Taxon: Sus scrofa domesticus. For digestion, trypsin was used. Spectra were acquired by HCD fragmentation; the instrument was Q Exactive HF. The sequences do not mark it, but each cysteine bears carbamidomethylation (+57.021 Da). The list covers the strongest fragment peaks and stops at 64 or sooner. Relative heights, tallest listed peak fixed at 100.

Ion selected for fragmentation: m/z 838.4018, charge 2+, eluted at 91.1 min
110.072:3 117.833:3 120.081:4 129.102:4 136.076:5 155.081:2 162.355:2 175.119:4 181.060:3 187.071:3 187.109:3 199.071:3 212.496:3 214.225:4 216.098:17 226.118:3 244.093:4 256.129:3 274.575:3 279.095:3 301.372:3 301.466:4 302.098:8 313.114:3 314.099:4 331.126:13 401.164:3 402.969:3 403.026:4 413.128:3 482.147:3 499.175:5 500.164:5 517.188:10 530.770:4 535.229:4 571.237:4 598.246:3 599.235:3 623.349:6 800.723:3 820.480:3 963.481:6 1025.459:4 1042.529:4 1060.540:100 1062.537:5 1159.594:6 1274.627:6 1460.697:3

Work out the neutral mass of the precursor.
1674.789 Da, calculated as (m/z − 1.00728) × 2.

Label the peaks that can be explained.
- 1060.540: y10
- 216.098: b2
- 331.126: b3
- 517.188: b5
- 302.098: int. DAD
- 1274.627: y12
- 623.349: y5
- 1159.594: y11
- 963.481: y9
- 499.175: b5-H2O
- 500.164: b5-NH3
- 314.099: b3-NH3
- 120.081: Imm-F
- 175.119: y1
- 244.093: int. QD
- 1042.529: y10-H2O
- 530.770: y10^2
- 313.114: b3-H2O
- 187.071: int. DA
- 598.246: b6-H2O
- 199.071: b2-NH3
- 599.235: b6-NH3
- 1460.697: y14
- 401.164: int. DADV
- 155.081: int. PG

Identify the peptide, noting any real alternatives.
- SQDADVPGGPESLTFR (very high)

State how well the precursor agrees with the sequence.
From the calculated m/z, 838.3997, an error of +2.5 ppm follows.

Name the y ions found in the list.
y1, y5, y9, y10, y11, y12 and y14.

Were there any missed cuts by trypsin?
No, none.

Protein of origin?
Afadin (AFDN, A0A286ZM64), residues 1768 to 1783; number of other genes with the same peptide: 12.